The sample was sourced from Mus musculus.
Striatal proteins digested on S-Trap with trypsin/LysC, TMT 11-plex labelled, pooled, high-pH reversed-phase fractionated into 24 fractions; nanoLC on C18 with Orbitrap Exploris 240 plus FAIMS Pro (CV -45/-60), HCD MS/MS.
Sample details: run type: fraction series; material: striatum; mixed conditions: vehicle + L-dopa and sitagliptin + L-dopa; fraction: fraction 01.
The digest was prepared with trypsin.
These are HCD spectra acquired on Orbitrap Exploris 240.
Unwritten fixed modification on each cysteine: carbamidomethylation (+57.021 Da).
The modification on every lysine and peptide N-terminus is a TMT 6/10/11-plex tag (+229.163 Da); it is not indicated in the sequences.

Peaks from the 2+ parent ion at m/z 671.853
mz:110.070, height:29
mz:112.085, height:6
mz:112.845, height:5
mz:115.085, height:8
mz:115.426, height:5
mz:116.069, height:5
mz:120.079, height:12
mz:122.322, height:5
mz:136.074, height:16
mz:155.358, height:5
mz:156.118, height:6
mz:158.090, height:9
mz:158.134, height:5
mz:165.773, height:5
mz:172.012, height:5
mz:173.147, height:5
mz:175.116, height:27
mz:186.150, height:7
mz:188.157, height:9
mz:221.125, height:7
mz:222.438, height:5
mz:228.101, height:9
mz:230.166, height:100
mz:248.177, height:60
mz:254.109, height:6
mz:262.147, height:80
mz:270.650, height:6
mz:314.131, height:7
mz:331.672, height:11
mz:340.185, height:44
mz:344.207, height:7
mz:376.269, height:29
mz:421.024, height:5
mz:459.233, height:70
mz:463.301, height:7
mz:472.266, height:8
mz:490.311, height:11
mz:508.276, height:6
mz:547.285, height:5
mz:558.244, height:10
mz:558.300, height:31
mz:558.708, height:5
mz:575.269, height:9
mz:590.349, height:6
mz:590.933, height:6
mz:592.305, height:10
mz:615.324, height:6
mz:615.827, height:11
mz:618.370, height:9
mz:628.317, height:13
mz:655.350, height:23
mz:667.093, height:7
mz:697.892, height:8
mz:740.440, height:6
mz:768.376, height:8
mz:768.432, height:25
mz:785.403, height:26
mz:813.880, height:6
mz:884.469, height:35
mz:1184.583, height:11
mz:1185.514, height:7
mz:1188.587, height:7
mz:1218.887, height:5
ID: NDVPLPTDSR - 0.99
Mods: only the fixed ones | Chemical formula: C54[13C]4H96N15[15N]O20 | Bonds covered: 7 of 9 | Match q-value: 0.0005 | Protein match: Junctional adhesion molecule C (Jam3, Q9D8B7) | Taxon: Mus musculus | Neutral mass: 1341.691 Da | Stretches of unproven order: P6-D8
Labelled peaks:
230.166	whole tag
262.147	y2
459.233	b2
884.469	y8
558.300	b3
175.116	y1
785.403	y7
768.432	b5
655.350	b4
558.244	y5-17
158.090	y1-17
575.269	y5
768.376	y7-17
344.207	b1
314.131	PTD internal
112.085	immonium R-17
740.440	a5